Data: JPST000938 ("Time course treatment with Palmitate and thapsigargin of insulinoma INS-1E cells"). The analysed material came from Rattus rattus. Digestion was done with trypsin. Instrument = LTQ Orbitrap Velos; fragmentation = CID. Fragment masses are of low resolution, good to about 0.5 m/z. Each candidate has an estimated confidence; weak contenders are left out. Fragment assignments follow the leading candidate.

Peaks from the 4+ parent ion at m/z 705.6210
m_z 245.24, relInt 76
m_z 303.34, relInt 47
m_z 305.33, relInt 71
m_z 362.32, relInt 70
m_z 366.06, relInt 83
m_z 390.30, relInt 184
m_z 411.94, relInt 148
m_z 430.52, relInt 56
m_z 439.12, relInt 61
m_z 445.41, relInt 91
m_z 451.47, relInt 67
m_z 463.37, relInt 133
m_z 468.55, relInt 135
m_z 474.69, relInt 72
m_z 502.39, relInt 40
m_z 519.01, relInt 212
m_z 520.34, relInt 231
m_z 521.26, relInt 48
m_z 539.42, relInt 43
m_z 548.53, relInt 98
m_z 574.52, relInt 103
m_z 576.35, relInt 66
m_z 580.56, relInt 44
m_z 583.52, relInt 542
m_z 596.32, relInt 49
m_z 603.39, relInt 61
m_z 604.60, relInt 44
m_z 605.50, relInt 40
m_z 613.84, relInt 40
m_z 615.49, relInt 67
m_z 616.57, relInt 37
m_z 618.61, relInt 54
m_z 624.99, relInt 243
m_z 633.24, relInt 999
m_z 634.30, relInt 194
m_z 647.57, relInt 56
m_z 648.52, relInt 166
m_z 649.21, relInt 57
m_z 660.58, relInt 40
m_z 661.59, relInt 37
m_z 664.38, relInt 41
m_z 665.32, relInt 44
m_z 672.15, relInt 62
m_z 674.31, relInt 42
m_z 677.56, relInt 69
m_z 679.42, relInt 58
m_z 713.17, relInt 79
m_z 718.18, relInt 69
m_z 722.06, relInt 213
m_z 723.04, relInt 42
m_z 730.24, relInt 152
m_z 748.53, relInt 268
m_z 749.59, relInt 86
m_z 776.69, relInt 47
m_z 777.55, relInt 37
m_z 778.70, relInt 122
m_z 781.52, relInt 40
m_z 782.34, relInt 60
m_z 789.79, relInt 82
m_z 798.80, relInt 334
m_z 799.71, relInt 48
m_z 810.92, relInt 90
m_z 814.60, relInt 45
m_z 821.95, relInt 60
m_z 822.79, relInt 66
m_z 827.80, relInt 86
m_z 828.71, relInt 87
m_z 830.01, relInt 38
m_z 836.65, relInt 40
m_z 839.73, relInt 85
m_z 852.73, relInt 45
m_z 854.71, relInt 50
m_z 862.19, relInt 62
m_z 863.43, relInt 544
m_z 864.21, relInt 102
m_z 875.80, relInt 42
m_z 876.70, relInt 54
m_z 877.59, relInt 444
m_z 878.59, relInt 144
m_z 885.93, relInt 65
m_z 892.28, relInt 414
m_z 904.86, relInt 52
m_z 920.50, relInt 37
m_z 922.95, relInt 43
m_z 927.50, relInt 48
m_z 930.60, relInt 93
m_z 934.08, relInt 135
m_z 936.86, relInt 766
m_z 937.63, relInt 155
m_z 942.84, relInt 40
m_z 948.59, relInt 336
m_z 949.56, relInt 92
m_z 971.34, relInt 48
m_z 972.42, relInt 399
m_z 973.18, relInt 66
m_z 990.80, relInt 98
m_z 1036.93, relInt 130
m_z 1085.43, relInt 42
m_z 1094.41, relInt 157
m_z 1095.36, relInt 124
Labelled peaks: y2 +RQ = 303.34, y3 +S = 390.30, y4 2+ +K[iTRAQ8plex] = 411.94, y5 2+ +L = 468.55, y6 2+ +T = 519.01, y7 2+ +E = 583.52, y8 2+ +V = 633.24, y10 2+ +W[Dioxidation]L = 798.80, y11 2+ +E = 863.43, y12 2+ +M[Oxidation] = 936.86, y12 3+ = 624.99, y13 2+ +A = 972.42, y13 3+ = 648.52, y14 2+ +E = 1036.93, y15 2+ +D = 1094.41, b1 +[iTRAQ8plex]-G = 362.32, b2 +T = 463.37, b3 +G = 520.34, b5 +LD = 748.53, b6 +E = 877.59, b7 +A = 948.59, b8 2+ +M[Oxidation] = 548.53, b10 2+ +EW[Dioxidation] = 722.06, b11 2+ +L = 778.70, b2-H2O = 445.41, b3-H2O = 502.39, b4-H2O = 615.49, b7-H2O = 930.60, b14-H2O 2+ = 934.08, b15-H2O 2+ = 990.80, b18 3+ or b13 2+ = 892.28, b3 iso1 = 521.26, b5 iso1 = 749.59, b6 iso1 = 878.59, b7 iso1 = 949.56
Putative peptide: [iTRAQ8plex]-GTGLDEAM[Oxidation]EW[Dioxidation]LVETLK[iTRAQ8plex]SRQ (0.85); none of these (0.15)
Molecular formula: C107[13C]14H199N31[15N]2O41S; Precursor error: -3.0 ppm; Share of listed intensity explained: 67%; Bonds covered: 17 of 18; Neutral mass: 2818.455 Da; Stretches of unproven order: R18-Q19